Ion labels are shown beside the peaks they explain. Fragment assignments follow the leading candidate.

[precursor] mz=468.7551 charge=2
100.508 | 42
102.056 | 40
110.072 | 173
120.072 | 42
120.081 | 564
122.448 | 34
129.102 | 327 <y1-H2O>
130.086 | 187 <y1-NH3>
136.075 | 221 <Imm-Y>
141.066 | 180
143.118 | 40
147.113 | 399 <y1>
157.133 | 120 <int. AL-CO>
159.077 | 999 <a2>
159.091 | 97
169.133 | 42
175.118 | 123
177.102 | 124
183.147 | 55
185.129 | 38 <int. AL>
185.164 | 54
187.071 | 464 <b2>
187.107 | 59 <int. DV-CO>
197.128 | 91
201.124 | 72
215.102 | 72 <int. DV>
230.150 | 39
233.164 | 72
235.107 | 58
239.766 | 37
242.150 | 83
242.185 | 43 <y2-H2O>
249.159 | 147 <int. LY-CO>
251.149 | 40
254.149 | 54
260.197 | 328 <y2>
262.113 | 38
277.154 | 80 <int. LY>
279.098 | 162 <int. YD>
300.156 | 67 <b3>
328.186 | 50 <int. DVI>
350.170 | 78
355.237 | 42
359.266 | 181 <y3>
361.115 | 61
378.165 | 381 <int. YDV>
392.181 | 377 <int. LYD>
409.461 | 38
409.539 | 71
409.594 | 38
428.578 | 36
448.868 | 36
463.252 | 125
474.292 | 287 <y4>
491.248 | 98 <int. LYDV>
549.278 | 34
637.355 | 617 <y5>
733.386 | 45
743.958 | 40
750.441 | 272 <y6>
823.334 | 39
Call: DALYDVIK
How sure: 99%
Modifications: none
Mass error: -0.8 ppm
Protein match: Eukaryotic translation initiation factor 3 subunit A (DPMN_164992, A0A9D4EW33)
Protein positions: 29-36
Specificity: one end was not made by the enzyme

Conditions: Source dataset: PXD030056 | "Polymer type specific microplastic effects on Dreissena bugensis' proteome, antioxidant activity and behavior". Sample species: Dreissena rostriformis bugensis. Recorded for this sample: material: digestive gland. Cleaved with trypsin. For these measurements the instrument was Q Exactive HF-X.